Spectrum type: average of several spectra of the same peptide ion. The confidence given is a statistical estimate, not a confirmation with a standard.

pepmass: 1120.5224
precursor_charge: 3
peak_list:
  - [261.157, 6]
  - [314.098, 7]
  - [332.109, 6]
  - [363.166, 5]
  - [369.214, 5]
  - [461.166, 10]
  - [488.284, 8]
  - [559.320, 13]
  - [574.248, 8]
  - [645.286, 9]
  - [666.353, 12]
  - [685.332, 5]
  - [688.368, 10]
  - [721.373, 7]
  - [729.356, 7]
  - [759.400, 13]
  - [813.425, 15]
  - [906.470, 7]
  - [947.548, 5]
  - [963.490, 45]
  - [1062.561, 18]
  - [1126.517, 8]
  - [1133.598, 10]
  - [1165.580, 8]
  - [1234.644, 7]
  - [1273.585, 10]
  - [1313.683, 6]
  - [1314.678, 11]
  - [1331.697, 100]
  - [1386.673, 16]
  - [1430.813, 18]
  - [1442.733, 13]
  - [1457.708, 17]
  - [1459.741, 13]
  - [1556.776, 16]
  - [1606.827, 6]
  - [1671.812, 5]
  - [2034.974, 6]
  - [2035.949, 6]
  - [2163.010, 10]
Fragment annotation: y2 261.16; y4 488.28; y5 559.32; y6 688.37; y7 759.40; y8 906.47; y9 963.49; y10 1062.56; y11 1133.60; y12 1234.64; y13 1331.70; y13++ 666.35; y15 1606.83; y13-H2O 1313.68; y13-NH3 1314.68; y14-NH3 1442.73; y14-H2O++ 721.37; internal-DES-H2O 314.10; internal-DES 332.11; internal-SFQ 363.17; internal-PTAV 369.21
Peptide call: VNSWTC(+57.02)EDFLAVDESFQPTAVGFAEALNNK
How sure: probable, 90%
Other contenders: none in contention
Modified residues: carbamidomethylation on C6
Matched intensity: 62%
Protein match: Acid stress chaperone HdeA (hdeA, P0AES9)
Organism: Escherichia coli

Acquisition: Sample organism: Escherichia coli. Which fragmentation method? HCD.